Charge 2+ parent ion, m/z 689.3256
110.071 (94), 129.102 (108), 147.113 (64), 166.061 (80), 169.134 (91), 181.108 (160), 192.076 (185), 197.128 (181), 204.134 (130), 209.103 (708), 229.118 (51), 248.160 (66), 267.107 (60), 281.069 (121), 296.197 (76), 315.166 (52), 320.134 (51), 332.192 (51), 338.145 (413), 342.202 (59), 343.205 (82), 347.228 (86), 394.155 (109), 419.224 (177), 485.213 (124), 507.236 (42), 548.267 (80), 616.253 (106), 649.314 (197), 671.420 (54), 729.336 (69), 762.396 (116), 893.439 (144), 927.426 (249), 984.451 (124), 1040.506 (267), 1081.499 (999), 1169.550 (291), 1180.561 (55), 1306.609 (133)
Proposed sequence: AHEFMITESQGK
Match confidence: confident, 99%
Not ruled out: none found
Modified residues: none | Calculated monoisotopic mass: 1376.6395 Da | Matched intensity: 57% | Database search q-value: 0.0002 | Precursor neutral mass: 1376.637 Da | Residues the ladder does not order: none
Labelled peaks:
147.11	y1
204.13	y2
332.19	y3
419.22	y4
548.27	y5
649.31	y6
762.40	y7
893.44	y8
1040.51	y9
1169.55	y10
1306.61	y11
209.10	b2
338.15	b3
485.21	b4
616.25	b5
729.34	b6
129.10	y1-H2O
315.17	y3-NH3
320.13	b3-H2O
181.11	a2
267.11	internal HE
110.07	imm H

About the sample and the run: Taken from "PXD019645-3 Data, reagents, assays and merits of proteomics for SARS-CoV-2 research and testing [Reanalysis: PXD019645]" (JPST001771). Proteolytic enzyme: trypsin. The peptides were measured on Orbitrap Fusion Lumos.